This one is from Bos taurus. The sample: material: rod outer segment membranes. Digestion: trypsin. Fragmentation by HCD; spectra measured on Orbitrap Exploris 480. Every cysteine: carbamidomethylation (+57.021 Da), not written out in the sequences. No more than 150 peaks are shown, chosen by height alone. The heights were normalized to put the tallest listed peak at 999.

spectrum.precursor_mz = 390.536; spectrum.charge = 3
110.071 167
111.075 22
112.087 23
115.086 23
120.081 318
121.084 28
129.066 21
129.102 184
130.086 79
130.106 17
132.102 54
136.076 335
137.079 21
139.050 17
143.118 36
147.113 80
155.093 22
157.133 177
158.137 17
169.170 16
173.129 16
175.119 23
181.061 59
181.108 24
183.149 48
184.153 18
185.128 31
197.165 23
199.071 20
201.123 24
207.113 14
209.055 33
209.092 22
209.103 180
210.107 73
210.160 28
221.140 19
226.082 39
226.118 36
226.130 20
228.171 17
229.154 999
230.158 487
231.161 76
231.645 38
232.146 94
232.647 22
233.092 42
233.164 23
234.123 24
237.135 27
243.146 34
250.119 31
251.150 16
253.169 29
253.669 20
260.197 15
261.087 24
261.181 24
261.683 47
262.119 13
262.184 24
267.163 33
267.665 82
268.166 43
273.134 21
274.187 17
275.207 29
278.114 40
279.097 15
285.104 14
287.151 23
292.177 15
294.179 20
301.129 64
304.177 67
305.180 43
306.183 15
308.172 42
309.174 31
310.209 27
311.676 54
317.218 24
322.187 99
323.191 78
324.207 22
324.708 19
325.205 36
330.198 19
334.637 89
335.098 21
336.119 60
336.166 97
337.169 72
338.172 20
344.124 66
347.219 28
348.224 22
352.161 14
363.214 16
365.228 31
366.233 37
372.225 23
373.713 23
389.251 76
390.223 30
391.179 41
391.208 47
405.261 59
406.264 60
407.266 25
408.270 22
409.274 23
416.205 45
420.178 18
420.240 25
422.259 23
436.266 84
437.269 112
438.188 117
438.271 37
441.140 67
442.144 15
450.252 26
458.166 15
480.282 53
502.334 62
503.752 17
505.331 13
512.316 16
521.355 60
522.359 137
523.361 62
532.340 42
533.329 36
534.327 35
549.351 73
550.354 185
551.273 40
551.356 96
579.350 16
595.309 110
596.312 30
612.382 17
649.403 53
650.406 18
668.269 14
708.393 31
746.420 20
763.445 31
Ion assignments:
147.113 → y1
275.207 → y2
502.334 → y4
649.403 → y5
325.205 → y5²⁺
763.445 → y6
668.269 → b5
129.102 → y1-H2O
130.086 → y1-NH3
372.225 → y3-NH3
746.420 → y6-NH3
373.713 → y6-NH3²⁺
226.082 → b2-H2O
120.081 → immonium F
136.076 → immonium Y
121.084 → immonium F iso1
130.106 → y1-H2O iso1
137.079 → immonium Y iso1
650.406 → y5 iso1
Best hit: ENYNFLNKK
Confidence: almost certain
Calculated mass: 1168.5877 Da
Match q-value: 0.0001
Protein match: Regulator of G-protein signaling 9 (RGS9, O46469)
Residues whose order the peaks leave open: E1-Y3, L6-N7